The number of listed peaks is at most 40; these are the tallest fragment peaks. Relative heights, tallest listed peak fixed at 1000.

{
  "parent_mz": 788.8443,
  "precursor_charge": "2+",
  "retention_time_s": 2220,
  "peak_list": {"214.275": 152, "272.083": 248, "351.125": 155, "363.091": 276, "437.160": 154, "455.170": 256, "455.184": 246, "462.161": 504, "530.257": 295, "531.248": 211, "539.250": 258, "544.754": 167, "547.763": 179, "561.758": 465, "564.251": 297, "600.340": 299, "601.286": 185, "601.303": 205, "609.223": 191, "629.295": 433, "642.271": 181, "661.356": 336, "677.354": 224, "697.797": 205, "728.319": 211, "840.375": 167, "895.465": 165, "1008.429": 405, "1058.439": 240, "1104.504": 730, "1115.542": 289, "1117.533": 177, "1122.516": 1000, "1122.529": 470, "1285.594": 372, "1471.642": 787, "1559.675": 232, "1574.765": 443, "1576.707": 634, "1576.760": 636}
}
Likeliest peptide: SC[+57.0215]DVFKGNTLYADS
P(correct): 0.99
Competing matches: none
Formula: C67H101N17O25S; Error: -8.5 ppm; Matched intensity: 36%; Backbone bonds with an ion: 7 of 13; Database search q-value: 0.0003; Stretches of unproven order: S1-D3, G7-L10, A12-D13
Fragment annotation:
455.184: y4
840.375: y8
1115.542: y10
363.091: b3
462.161: b4
609.223: b5
1122.529: b10
561.758: b10++
1285.594: b11
1471.642: b13
437.160: y4-H2O
1104.504: b10-H2O

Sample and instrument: Cleavage enzyme: trypsin.